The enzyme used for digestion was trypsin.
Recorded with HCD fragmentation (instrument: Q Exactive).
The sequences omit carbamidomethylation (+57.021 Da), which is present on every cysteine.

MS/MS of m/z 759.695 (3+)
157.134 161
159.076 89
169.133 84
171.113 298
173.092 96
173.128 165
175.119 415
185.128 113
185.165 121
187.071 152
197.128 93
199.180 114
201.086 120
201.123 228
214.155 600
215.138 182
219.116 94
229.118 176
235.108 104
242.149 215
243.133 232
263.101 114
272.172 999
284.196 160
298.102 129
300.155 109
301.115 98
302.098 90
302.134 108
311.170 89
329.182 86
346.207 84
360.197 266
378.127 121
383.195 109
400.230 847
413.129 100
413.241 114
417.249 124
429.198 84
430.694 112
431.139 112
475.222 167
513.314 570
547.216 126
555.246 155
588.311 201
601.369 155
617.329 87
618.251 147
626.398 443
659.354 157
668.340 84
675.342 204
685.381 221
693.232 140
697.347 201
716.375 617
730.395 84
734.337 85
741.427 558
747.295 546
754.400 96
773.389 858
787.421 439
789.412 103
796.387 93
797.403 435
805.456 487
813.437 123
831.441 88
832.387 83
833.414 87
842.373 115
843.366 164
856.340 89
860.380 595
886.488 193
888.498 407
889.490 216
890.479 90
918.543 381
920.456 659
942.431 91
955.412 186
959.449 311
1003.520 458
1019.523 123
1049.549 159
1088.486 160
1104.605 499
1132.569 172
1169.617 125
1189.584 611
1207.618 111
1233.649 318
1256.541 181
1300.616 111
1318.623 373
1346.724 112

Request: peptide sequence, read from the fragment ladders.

From precursor m/z 759.695 and charge 3+, the neutral mass comes to 2276.063 Da.

For the y series, read from the C-terminus and start from water plus a proton (19.018):
y1 175.119: +156.101 = R
y2 272.172: +97.053 = P
y3 400.230: +128.058 = Q
y4 513.314: +113.084 = L/I
y5 626.398: +113.084 = L/I
y6 741.427: +115.029 = D
y7 888.498: +147.071 = F
y8 1003.520: +115.022 = D
y9 1132.569: +129.049 = E
y10 1189.584: +57.015 = G
y11 1318.623: +129.039 = E
Mass difference, last y ion to MH+: 958.45 = a gap of unknown composition

b fragments, read from the N-terminus, starting with one proton (1.007):
b(n) 547.216: +546.209 = a gap of unknown composition
b(n) 618.251: +71.035 = A
b(n) 747.295: +129.044 = E
b(n) 860.380: +113.085 = L/I
b(n) 959.449: +99.069 = V
b(n) 1088.486: +129.037 = E

Together the steps give [546.209]AELVEGEDFDLLQPR, with each open stretch written as its mass. Any L could be I.

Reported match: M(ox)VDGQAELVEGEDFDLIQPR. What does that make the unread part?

546.209 Da is M(ox)VDGQ, whose residues add up to 546.211.
The peptide's calculated mass is 2276.063 Da.

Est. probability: 99%
Assignments: y1 (175.119); a2 (219.116); y2 (272.172); DGQ internal (301.115); GED internal (302.098); DFD internal (378.127); y3 (400.230); AELV internal (413.241); EGED internal (431.139); y4 (513.314); b5 (547.216); b6 (618.251); y5 (626.398); y6 (741.427); b7 (747.295); b8-CH4SO (796.387); a8 (832.387); b8-H2O (842.373); b8 (860.380); y7 (888.498); b9-NH3 (942.431); b9 (959.449); y8 (1003.520); b10 (1088.486); y9 (1132.569); y10 (1189.584); b12-H2O (1256.541); y11-H2O (1300.616); y11 (1318.623)